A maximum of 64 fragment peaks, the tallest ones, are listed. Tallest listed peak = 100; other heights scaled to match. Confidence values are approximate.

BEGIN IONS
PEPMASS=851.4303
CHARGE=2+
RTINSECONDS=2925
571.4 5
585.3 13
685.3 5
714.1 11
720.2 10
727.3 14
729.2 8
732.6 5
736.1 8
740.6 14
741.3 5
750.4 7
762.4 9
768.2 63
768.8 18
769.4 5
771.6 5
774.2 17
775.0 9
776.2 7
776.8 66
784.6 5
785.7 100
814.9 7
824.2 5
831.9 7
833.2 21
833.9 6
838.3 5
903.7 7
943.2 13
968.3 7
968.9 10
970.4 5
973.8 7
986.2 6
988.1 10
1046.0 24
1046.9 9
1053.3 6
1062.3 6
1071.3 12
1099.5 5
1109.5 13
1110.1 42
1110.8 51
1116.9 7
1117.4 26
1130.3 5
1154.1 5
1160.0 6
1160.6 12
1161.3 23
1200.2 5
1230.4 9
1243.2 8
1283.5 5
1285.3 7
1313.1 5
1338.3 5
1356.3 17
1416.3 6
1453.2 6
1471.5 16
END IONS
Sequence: AITDALEQTGADVADVL
Confidence: secure, 99%
Mods: none
Chemical formula: C72H120N18O29
Intensity explained: 19%
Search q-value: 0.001
From protein: HGPRTase-like protein (VNG_0559G, Q9HRT1)
Position in protein: 132-148
Organism: Halobacterium salinarum
Termini: one end was not made by the enzyme
Residues whose order the peaks leave open: A1-A5, Q8-T9, G10-A11, D12-V13, V16-L17
Fragment assignments:
- b6, 585.3
- b7, 714.1
- y8-H2O, 741.3
- b8-H2O, 824.2
- b9, 943.2
- y10-H2O, 970.4
- y10, 988.1
- b11-H2O, 1053.3
- b11, 1071.3
- y11-H2O, 1099.5
- y11, 1117.4
- y12, 1230.4
- y13-H2O, 1283.5
- b13, 1285.3
- b14-H2O, 1338.3
- b14, 1356.3
- b15, 1471.5

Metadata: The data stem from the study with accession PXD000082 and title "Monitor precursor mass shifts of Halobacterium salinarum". Species listed for the study: Halobacterium salinarum and Homo sapiens. Sample details: strain: NRC-1; material: gas vesicle-depleted cell lysate; medium: complex Halobacterium medium with trace metals (CM+). The protein sample was treated with trypsin for digestion. Precursors were fragmented using CID; instrument: LTQ Orbitrap. MS2 resolution: low (0.5 m/z tolerance).